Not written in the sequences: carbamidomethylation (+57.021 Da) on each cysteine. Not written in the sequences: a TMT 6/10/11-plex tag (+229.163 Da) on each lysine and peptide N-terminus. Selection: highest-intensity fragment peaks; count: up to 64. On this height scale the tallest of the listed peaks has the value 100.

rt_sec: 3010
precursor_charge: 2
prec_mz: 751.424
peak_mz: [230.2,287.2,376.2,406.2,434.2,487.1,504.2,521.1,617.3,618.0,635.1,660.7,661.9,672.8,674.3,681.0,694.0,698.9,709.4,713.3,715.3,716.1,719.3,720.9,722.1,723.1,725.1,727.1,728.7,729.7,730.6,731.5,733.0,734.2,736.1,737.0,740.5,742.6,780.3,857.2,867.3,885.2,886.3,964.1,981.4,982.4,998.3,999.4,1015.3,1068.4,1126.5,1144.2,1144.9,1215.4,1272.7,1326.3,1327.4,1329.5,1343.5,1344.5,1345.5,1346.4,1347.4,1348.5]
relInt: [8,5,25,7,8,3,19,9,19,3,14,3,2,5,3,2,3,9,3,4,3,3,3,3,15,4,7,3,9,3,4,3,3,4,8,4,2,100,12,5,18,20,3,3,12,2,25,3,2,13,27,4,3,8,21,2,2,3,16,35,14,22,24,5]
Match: GFSNSYLQK 99%
PTMs: only the fixed ones
Formula: C63[13C]8H110N14[15N]2O19
Monoisotopic mass: 1500.8342 Da
Matched intensity: 57%
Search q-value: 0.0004
Order taken from the database: none
Annotation:
precursor-H2O^2	742.6
b8	1126.5
y1	376.2
b7	998.3
b6	885.2
y2	504.2
y3	617.3
y5	867.3
b5	722.1
b4	635.1
y7	1068.4
y6	981.4
y4	780.3
b3	521.1
y8	1215.4
a2	406.2
b1	287.2
b5 isotope	723.1
y2-NH3	487.1
b6 isotope	886.3
b7 isotope	999.4
y6 isotope	982.4

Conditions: The sample under study is from Mus musculus. Cleaved with trypsin. The technique used to fragment the peptides was CID. Expect fragment mass errors of up to 0.5 m/z.